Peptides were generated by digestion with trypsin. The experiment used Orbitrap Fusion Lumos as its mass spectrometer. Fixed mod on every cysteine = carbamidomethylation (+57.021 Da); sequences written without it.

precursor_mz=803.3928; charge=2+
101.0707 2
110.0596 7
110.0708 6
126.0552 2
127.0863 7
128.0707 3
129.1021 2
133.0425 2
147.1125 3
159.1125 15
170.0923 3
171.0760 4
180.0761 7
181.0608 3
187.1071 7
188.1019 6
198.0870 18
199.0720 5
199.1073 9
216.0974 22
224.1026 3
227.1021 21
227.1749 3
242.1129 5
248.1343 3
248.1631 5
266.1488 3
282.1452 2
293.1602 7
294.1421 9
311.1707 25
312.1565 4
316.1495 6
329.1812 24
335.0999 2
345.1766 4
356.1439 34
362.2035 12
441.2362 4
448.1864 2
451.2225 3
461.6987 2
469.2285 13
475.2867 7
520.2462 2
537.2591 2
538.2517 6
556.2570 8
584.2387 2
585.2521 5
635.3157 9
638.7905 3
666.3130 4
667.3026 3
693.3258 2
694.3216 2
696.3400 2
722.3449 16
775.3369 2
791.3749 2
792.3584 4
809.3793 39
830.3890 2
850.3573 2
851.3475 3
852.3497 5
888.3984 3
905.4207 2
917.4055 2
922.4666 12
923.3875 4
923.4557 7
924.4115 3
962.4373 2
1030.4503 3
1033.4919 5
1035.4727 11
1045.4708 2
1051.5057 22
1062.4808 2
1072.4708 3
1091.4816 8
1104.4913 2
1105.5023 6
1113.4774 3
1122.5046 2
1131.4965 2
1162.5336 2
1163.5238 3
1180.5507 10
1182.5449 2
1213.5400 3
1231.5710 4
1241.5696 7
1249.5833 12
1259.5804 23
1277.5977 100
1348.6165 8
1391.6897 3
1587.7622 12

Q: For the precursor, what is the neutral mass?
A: Take the m/z, subtract 1.00728, multiply what remains by 2, and you get 1604.771 Da.

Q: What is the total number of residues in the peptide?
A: The peptide has 14 residues.

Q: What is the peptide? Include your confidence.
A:
1) QSLPEEISSCLNTK | very strong, 99%

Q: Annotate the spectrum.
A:
1277.60  y11+
809.38  y7+
356.14  PEE internal
311.17  b3-H2O+
329.18  b3+
1259.58  y11-H2O+
216.10  b2+
1051.51  y9+
227.10  PE internal
198.09  b2-H2O+
722.34  y6+
469.23  LPEE internal
922.47  y8+
362.20  y3+
1180.55  y10+
635.32  y5+
199.11  PE-CO internal
556.26  PEEIS internal
475.29  y4+
188.10  a2+
538.25  b5-NH3+
1033.49  y9-H2O+
199.07  b2-NH3+
248.16  y2+
666.31  b6-H2O+
312.16  b3-NH3+
345.18  y3-NH3+
792.36  y7-NH3+
147.11  y1+
1113.48  b10-H2O+
1163.52  y10-NH3+
448.19  ISSC internal
1131.50  b10+
101.07  a1+
791.37  y7-H2O+
1162.53  y10-H2O+
335.10  SSC internal
129.10  y1-H2O+
133.04  imm. C(cam)

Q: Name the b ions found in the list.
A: b2, b3 and b10.

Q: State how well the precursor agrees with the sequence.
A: Calculation gives m/z 803.3931, hence an error of -0.3 ppm.

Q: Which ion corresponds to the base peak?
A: m/z 1277.5977 is y11+: the last 11 residues (PEEISSCLNTK), charge 1+.

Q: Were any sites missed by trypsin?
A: No missed cleavages.